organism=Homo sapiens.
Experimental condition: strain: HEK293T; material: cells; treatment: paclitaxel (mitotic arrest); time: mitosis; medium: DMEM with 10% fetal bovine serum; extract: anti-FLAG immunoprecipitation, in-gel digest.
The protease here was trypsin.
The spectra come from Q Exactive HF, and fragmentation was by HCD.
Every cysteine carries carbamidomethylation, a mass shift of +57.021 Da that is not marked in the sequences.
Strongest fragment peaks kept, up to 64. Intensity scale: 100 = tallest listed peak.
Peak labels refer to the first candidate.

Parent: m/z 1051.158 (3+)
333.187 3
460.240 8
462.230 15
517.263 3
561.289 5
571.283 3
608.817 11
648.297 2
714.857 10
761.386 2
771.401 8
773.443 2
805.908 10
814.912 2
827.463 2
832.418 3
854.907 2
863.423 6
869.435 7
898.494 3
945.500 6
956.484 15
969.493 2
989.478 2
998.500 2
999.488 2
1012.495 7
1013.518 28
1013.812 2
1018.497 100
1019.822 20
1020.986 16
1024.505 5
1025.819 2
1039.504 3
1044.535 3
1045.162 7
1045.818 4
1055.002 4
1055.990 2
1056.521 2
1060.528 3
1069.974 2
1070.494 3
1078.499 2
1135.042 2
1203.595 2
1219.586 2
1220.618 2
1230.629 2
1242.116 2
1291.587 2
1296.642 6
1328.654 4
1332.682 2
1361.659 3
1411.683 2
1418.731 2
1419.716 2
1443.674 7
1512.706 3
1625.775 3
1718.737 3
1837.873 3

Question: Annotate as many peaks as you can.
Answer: y3 = 333.187, y4 = 462.230, y6 = 648.297, y7 = 761.386, y8 = 832.418, y9 = 945.500, y10 = 1060.528, y11^2+ = 608.817, y13^2+ = 714.857, y14^2+ = 771.401, y15^2+ = 854.907, y18^2+ = 1069.974, b5 = 571.283, b8 = 898.494, b9 = 1013.518, b11 = 1328.654, b12 = 1443.674, y13-NH3 = 1411.683, y15-H3PO4^2+ = 805.908, y16-H3PO4^2+ = 863.423, y18-H3PO4^2+ = 1020.986, y19-H3PO4^2+ = 1078.499, y20-H3PO4^2+ = 1135.042, y22-H3PO4^2+ = 1242.116, b13-H3PO4 = 1512.706, b14-H3PO4 = 1625.775, b16-H3PO4 = 1837.873, b18-H3PO4^2+ = 1055.002, b21-H3PO4^2+ = 1203.595, b23-H3PO4^2+ = 1296.642, prec-H3PO4^3+ = 1018.497, prec-H2O^3+ = 1045.162

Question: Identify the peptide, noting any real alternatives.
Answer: GELRDTILDWEDS(ph)LPDRDLALADEASR, 99%